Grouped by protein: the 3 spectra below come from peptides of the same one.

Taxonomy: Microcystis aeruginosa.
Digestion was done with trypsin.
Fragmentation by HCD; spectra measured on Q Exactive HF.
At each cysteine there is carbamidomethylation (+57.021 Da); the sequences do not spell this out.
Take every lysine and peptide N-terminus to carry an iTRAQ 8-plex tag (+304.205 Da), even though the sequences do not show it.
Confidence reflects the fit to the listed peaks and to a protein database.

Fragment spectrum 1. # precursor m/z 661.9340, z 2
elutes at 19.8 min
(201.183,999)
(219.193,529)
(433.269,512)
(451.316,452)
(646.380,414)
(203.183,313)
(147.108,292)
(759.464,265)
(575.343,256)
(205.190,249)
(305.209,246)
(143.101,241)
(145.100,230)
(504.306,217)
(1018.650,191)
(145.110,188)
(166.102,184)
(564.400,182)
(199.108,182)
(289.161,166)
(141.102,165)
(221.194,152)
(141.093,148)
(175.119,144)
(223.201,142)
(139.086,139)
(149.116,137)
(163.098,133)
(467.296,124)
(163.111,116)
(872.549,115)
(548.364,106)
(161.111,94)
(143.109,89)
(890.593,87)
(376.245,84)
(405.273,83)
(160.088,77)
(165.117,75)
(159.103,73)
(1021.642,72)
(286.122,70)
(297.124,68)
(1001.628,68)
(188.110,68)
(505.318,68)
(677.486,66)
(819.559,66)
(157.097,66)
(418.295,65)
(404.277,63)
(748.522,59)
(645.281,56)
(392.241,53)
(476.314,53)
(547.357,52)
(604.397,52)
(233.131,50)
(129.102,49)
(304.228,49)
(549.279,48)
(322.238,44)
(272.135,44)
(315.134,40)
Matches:
1. QAAAIIK, 99%
Fragment ions: 451.32 (y1+ +K); 564.40 (y2+ +I); 677.49 (y3+ +I); 748.52 (y4+ +A); 819.56 (y5+ +A); 890.59 (y6+ +A); 433.27 (b1+ +Q); 504.31 (b2+ +A); 575.34 (b3+ +A); 646.38 (b4+ +A); 759.46 (b5+ +I); 872.55 (b6+ +I); 405.27 (a1+); 476.31 (a2+); 305.21 (tag ion)

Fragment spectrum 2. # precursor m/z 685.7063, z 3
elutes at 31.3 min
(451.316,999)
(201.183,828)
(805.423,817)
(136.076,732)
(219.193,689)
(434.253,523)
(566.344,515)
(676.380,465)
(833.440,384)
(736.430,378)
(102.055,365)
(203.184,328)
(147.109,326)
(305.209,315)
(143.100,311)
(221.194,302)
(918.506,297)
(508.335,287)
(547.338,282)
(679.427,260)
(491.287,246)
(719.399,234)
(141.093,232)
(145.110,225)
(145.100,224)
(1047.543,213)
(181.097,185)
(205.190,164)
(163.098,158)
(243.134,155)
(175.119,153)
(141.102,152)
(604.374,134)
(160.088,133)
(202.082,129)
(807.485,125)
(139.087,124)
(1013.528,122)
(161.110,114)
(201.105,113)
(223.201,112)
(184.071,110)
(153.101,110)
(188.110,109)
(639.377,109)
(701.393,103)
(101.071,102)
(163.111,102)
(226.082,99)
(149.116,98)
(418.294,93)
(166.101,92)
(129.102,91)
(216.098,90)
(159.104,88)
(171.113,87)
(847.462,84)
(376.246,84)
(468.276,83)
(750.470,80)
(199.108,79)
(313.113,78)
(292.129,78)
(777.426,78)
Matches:
1. ELEELENSGALDK, 99%
Fragment ions: 451.32 (y1+ +K); 566.34 (y2+ +D); 679.43 (y3+ +L); 750.47 (y4+ +A); 807.49 (y5+ +G); 434.25 (b1+ +E); 547.34 (b2+ +L); 676.38 (b3+ +E); 805.42 (b4+ +E); 918.51 (b5+ +L); 1047.54 (b6+ +E); 777.43 (a4+); 216.10 (int SGA); 102.06 (E immonium); 305.21 (tag ion)

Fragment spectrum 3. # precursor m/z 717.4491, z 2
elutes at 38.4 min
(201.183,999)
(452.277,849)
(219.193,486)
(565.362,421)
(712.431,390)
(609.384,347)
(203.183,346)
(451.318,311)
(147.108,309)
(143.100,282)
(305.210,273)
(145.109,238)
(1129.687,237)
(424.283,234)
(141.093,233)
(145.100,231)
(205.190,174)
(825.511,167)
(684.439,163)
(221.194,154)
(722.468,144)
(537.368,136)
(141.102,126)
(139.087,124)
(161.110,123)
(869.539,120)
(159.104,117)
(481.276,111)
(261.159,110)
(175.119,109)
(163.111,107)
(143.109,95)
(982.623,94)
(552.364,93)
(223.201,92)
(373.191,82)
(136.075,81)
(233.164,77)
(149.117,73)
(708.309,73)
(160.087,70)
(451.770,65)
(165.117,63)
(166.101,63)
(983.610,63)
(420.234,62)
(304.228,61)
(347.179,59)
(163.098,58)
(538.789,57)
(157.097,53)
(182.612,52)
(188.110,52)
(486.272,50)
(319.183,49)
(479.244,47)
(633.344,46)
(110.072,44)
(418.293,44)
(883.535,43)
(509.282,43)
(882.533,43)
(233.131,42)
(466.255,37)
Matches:
1. FLFIGTK, 99%
Fragment ions: 451.32 (y1+ +K); 552.36 (y2+ +T); 609.38 (y3+ +G); 722.47 (y4+ +I); 869.54 (y5+ +F); 982.62 (y6+ +L); 452.28 (b1+ +F); 565.36 (b2+ +L); 712.43 (b3+ +F); 825.51 (b4+ +I); 882.53 (b5+ +G); 424.28 (a1+); 537.37 (a2+); 684.44 (a3+); 305.21 (tag ion); 883.54 (b5+ 13C)

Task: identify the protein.
Small ribosomal subunit protein uS2 (rpsB, B0JTL2).

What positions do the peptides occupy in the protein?
FLFIGTK (67-73), QAAAIIK (75-81), ELEELENSGALDK (116-128).

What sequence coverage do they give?
A total of 27 of 265 residues (10%).